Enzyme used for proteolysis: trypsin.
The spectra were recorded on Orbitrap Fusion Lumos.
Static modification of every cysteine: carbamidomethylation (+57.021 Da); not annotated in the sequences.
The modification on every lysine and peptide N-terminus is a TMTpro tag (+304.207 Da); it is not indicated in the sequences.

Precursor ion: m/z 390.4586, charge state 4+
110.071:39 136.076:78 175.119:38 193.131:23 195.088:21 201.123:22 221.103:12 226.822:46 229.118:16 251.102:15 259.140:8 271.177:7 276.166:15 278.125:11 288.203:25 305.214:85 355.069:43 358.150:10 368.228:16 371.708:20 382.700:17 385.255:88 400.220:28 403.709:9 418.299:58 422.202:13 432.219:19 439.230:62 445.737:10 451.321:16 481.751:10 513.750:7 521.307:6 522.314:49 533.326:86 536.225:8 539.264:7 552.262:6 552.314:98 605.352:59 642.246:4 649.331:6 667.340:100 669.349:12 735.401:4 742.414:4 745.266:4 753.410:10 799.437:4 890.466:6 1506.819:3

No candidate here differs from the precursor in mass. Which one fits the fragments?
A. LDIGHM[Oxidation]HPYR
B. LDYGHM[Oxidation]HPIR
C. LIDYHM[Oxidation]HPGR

Selected: B, LDYGHM[Oxidation]HPIR.

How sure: 0.99
Annotated peaks:
imm(H): 110.07
imm(Y): 136.08
y1: 175.12
y3++: 193.13
int. GH: 195.09
y2-NH3: 271.18
y2: 288.20
tag ion: 305.21
int. YGH: 358.15
y3-NH3: 368.23
y6-CH4SO++: 371.71
y3: 385.26
y7-CH4SO++: 400.22
y6++: 403.71
b1: 418.30
y7++: 432.22
b5++: 445.74
y8-CH4SO++: 481.75
y8++: 513.75
y4: 522.31
b2: 533.33
y5-CH4SO: 605.35
y5: 669.35
b4-H2O: 735.40
y6-CH4SO: 742.41
b4: 753.41
y7-CH4SO: 799.44
b5: 890.47